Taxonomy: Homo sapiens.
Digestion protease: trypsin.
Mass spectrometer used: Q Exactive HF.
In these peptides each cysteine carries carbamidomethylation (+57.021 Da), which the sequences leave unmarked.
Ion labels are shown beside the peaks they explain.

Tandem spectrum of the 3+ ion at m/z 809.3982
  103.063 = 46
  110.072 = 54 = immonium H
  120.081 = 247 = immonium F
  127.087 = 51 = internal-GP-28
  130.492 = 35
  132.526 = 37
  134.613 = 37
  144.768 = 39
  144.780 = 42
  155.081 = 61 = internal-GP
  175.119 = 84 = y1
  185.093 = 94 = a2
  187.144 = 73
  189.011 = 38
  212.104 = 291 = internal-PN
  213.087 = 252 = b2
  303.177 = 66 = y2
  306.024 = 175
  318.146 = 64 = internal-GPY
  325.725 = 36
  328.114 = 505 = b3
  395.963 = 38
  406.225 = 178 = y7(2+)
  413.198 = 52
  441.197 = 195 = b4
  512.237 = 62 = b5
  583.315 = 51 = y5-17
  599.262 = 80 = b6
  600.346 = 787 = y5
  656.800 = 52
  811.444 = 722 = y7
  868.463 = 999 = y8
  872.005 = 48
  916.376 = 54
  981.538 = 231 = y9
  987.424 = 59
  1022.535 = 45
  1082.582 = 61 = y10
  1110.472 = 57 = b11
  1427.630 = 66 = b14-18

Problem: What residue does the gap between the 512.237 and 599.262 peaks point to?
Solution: The gap is 87.025, which matches serine (S), residue mass 87.032.

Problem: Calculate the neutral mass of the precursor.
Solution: 2425.173 Da, i.e. (m/z − 1.00728) × 3.

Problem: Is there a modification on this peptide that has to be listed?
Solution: Nope.

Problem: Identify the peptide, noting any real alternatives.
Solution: DPDLASGHGPYSFTLGPNPTVQR 99%

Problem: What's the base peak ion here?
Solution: m/z 868.463 = y8; the last 8 residues (GPNPTVQR), charge 1+.